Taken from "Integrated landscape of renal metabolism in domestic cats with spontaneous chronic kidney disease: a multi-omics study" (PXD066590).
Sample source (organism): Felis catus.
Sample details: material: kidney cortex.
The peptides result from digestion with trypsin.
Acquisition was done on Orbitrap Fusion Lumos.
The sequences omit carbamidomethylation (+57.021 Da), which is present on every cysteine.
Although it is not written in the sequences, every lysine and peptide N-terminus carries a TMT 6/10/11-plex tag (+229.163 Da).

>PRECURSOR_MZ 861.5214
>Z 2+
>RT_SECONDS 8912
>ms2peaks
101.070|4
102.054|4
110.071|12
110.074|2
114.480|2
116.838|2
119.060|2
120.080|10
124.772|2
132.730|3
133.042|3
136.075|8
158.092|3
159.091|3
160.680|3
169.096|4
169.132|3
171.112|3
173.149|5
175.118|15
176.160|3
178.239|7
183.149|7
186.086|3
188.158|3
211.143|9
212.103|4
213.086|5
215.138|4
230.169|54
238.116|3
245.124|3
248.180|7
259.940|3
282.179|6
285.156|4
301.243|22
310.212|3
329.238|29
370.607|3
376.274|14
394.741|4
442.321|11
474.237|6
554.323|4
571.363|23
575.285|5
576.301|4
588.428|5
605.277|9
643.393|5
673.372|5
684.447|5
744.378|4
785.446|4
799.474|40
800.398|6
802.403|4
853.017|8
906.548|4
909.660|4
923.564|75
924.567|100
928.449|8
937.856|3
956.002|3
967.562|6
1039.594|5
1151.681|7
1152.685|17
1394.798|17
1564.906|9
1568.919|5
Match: VLELDPALAPIVSR, very strong
Mods: only the fixed ones
Elemental formula: C76[13C]4H137N18[15N]O22
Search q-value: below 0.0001
Protein match: peptidylprolyl isomerase (AIP, A0ABI7YWV5)
Residues: 291-304
Taxon: Felis catus
Neutral mass: 1721.028 Da
Order not fixed by the main ion series: P6-A7, L8-A9, P10-S13
Fragment assignments: 102.054 immonium E | 158.092 y1-NH3+ | 175.118 y1+ | 230.169 tag ion | 245.124 y2-NH3+ | 282.179 int. PAL | 301.243 a1+ | 310.212 int. PIV | 329.238 b1+ | 442.321 b2+ | 554.323 y5-NH3+ | 571.363 b3+ | 684.447 b4+ | 799.474 b5+ | 923.564 y9+ | 967.562 b7+ | 1151.681 b9+